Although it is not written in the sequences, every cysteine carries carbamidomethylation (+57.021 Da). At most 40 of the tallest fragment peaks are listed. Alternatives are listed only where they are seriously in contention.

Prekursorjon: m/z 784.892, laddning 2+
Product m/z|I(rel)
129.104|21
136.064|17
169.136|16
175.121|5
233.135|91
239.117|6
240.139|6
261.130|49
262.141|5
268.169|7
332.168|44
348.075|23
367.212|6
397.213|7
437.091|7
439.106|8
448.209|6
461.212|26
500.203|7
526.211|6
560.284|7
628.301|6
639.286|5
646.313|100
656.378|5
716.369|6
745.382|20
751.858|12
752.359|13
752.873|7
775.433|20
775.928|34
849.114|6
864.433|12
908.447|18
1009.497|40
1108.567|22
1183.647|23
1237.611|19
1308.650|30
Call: M[Oxidation]IAEVTYVPTGEDK, firm, 99%
Chemical formula: C68H109N15O25S
Calculated mass: 1567.7440 Da
Backbone bonds with an ion: 9 of 13
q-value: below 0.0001
Source protein: N-acetyltransferase (CKN69_00025, A0A2R7ZX64)
Position in protein: 19-32
Protein's organism: Carnobacterium divergens
Measured neutral mass: 1567.769 Da
Stretches of unproven order: M1-I2, P9-T10, G11-E12, D13-K14
Assigned peaks: y6 (646.313), a2 (233.135), b2 (261.130), b3 (332.168), y9 (1009.497), y12 (1308.650), b4 (461.212), y10 (1108.567), y1-H2O (129.104), y7 (745.382), y11 (1237.611), y8 (908.447), b3-CH4SO (268.169), int PTGED (500.203), b5 (560.284), b4-CH4SO (397.213), y4 (448.209), y6-H2O (628.301), y2 (262.141)

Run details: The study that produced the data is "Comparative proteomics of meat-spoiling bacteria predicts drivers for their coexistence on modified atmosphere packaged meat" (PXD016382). The proteins underwent trypsin digestion. Tandem mass spectra were obtained on Q Exactive HF-X by means of HCD fragmentation.